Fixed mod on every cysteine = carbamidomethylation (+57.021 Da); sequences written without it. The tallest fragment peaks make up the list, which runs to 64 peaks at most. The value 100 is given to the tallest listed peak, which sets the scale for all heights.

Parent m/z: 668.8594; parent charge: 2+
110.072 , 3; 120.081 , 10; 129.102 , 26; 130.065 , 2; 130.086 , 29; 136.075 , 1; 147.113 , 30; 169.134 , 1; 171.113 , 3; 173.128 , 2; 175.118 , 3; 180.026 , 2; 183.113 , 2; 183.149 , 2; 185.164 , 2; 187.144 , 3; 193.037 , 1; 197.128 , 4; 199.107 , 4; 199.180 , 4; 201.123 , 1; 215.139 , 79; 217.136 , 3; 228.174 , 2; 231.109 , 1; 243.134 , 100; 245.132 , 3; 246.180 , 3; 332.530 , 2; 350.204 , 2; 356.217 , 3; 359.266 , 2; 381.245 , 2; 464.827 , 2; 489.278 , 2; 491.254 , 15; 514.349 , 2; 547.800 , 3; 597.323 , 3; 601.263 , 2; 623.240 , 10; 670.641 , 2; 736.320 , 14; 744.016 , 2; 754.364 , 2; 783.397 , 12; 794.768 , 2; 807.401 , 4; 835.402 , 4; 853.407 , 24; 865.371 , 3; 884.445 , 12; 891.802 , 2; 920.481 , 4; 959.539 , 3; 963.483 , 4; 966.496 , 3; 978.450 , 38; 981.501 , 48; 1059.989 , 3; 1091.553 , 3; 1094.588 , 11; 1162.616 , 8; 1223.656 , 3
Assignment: IELPTWTDIVK + a sodium ion in place of a proton (+21.982 Da) (site open) (strong)
Observed mass: 1335.704 Da
Peaks accounted for: 147.113 (y1) | 246.180 (y2) | 359.266 (y3) | 597.323 (y5) | 783.397 (y6) | 884.445 (y7) | 981.501 (y8) | 491.254 (y8²⁺) | 1094.588 (y9) | 547.800 (y9²⁺) | 243.134 (b2) | 356.217 (b3) | 978.450 (b8) | 1091.553 (b9) | 129.102 (y1-H2O) | 130.086 (y1-NH3) | 963.483 (y8-H2O) | 215.139 (a2) | 171.113 (internal-PT-CO) | 199.107 (internal-PT) | 623.240 (internal-PTWTD[+21.9819])

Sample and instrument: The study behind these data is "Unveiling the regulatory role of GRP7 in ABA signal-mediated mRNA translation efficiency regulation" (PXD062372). Sampled organism(s): Arabidopsis thaliana. Sample details: material: seedlings, 3 days old; strain: Col-0; genotype: pACTIN2::FLAG-eL18y transgenic; extract: anti-FLAG immunoprecipitate; method: in-gel digest, nanoLC-MS/MS Q Exactive. The digest was prepared with trypsin. The technique used to fragment the peptides was HCD.